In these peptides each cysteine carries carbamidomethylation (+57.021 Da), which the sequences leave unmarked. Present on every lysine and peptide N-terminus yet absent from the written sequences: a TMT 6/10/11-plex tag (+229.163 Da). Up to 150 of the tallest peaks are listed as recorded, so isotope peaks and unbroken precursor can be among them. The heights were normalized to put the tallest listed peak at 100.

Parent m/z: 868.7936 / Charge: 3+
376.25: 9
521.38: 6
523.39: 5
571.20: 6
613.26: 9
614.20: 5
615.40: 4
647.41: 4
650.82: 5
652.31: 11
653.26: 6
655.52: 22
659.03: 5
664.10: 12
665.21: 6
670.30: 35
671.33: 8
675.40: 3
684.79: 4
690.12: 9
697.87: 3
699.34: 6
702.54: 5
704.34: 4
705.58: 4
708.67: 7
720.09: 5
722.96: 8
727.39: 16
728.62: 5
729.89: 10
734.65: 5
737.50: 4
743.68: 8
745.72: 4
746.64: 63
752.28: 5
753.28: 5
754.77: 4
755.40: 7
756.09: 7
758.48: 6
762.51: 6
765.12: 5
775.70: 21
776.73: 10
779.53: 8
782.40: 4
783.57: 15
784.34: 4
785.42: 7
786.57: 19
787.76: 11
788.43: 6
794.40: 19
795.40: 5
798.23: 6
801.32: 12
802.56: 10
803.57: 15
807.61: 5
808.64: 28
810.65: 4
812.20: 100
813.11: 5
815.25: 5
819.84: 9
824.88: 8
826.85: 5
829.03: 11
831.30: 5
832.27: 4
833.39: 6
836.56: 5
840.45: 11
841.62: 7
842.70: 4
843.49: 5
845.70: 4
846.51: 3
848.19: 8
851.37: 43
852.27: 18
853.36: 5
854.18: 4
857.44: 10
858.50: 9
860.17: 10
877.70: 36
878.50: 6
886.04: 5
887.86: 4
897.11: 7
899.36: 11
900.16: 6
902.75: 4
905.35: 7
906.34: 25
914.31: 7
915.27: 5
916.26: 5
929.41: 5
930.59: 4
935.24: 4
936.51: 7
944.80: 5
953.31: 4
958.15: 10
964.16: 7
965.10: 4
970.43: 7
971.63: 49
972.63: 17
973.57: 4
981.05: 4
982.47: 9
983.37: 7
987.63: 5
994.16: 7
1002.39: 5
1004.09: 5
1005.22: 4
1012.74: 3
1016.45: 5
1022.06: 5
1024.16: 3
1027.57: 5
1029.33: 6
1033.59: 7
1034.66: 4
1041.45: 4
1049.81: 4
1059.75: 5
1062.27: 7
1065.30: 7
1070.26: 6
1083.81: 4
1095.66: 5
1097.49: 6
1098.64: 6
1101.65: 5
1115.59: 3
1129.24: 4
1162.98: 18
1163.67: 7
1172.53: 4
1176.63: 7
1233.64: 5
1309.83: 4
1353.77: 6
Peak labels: y8 = 794.40; y9 = 851.37; y10 = 982.47; b5 = 702.54; b8 = 971.63; b11 = 1309.83; b14++ = 812.20; b15++ = 877.70; b16++ = 906.34; b22++ = 1162.98; b7-H2O = 840.45; b12-H2O++ = 690.12; b13-H2O++ = 746.64; y8 isotope = 795.40; b7-H2O isotope = 841.62; y9 isotope = 852.27; b8 isotope = 972.63
Rank 1: NVTASGVIPQISLIMGPCAGGAVY - probable
Modifications: only the fixed ones
Molecular formula: C112[13C]4H191N28[15N]O34S2
Error: -2.5 ppm
Explained intensity: 33%
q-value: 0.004
Source protein: Propionyl-CoA carboxylase beta chain, mitochondrial (Pccb, P07633)
Position in protein: 185-208
Species: Rattus norvegicus

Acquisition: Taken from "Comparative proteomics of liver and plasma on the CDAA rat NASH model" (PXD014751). Sample species: Rattus norvegicus. The sample: strain: Han Wistar (RjHan:WI); time: 12 weeks on diet; diet: CDAA and CSAA animals mixed in one TMT plex. The protein sample was treated with trypsin for digestion. Fragmentation was carried out by CID, with Orbitrap Fusion Lumos as the instrument. Fragments were measured at unit resolution, so match them within 0.5 m/z.